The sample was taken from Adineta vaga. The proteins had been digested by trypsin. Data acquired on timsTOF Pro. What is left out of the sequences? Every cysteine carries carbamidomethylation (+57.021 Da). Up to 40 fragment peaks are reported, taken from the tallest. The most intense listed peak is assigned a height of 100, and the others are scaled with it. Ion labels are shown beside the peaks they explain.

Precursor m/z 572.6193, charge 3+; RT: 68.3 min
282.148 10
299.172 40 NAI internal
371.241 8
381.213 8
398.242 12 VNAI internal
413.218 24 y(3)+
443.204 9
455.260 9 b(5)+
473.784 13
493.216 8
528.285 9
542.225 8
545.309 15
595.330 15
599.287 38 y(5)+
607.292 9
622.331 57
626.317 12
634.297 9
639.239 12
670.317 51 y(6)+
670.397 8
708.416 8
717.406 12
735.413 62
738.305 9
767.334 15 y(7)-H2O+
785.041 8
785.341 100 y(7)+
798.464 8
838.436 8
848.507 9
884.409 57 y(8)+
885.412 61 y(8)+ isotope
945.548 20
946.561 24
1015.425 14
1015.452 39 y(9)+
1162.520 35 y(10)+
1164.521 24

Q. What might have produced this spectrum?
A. GVNAIVFMVDAADHEK - confident, 99%